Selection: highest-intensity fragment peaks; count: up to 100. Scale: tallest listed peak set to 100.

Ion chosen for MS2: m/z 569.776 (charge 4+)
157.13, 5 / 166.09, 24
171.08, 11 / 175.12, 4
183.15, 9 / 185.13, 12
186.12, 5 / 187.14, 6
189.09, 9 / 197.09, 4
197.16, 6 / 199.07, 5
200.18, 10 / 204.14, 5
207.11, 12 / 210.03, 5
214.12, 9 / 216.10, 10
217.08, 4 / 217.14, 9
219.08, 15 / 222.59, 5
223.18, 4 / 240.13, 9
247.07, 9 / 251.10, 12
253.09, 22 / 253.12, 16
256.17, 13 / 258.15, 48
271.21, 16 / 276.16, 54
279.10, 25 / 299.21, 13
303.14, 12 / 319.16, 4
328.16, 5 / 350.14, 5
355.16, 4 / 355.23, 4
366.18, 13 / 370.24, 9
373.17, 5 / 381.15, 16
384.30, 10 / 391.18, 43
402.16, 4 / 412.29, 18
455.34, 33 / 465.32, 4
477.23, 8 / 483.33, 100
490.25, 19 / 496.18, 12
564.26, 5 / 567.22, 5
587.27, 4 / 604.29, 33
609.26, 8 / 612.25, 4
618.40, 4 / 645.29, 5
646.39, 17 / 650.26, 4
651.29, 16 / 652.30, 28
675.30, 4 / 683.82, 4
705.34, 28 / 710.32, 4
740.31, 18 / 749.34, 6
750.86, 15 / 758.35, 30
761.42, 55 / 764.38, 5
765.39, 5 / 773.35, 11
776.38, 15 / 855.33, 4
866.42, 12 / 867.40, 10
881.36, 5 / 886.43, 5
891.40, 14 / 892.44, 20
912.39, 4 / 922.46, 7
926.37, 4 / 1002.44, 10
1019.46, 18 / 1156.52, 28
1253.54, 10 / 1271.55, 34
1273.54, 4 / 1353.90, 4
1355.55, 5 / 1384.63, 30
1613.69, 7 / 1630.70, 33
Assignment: KVALAYDMIDHQDATNVDEK, confident
Modifications: none
Chemical formula: C97H154N26O35S
Calculated mass: 2275.0791 Da
Matched intensity: 71%
Bond coverage: 16 of 19
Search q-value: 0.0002
From protein: Thioredoxin domain-containing protein (BJF96_g930, A0A2J8EDF3)
Taxon: Verticillium dahliae
Precursor neutral mass: 2275.075 Da
Residues the ladder does not order: K1-A3, E19-K20
Peak identities: [(157.13, "internal AL-CO"), (185.13, "internal AL"), (186.12, "internal NV-CO"), (200.18, "a(2)+"), (214.12, "internal NV"), (216.10, "internal TN"), (219.08, "internal DM-CO"), (247.07, "internal DM"), (251.10, "internal YD-CO"), (253.09, "internal DH"), (256.17, "internal ALA"), (258.15, "y(2)-H2O+"), (271.21, "a(3)+"), (276.16, "y(2)+"), (279.10, "internal YD"), (299.21, "b(3)+"), (350.14, "internal AYD"), (355.23, "internal VALA"), (366.18, "internal IDH"), (373.17, "y(3)-H2O+"), (381.15, "internal DHQ"), (384.30, "a(4)+"), (391.18, "y(3)+"), (402.16, "internal DATN"), (412.29, "b(4)+"), (455.34, "a(5)+"), (465.32, "b(5)-H2O+"), (483.33, "b(5)+"), (490.25, "y(4)+"), (496.18, "internal DHQD"), (587.27, "y(5)-NH3+"), (604.29, "y(5)+"), (618.40, "a(6)+"), (646.39, "b(6)+"), (683.82, "y(12)-H2O++"), (705.34, "y(6)+"), (749.34, "y(13)-H2O++"), (750.86, "b(13)++"), (758.35, "y(13)++"), (761.42, "b(7)+"), (776.38, "y(7)+"), (891.40, "y(8)+"), (1002.44, "y(9)-NH3+"), (1019.46, "y(9)+"), (1156.52, "y(10)+"), (1253.54, "y(11)-H2O+"), (1271.55, "y(11)+"), (1384.63, "y(12)+"), (1613.69, "y(14)-NH3+"), (1630.70, "y(14)+")]

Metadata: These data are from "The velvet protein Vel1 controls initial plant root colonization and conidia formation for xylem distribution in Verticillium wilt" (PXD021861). Biological source: Verticillium dahliae JR2. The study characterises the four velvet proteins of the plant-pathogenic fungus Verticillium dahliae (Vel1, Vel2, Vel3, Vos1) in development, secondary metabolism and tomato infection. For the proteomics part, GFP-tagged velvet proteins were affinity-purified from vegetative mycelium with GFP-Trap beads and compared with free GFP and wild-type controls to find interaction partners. Sample conditions: strain: JR2; material: mycelium; medium: potato dextrose medium; time: 72 h growth; extract: GFP-Trap affinity pull-down. The protease here was trypsin. Data were collected on Q Exactive HF. The peak lists were processed by MaxQuant, which moves fragments of known charge to their 1+ m/z.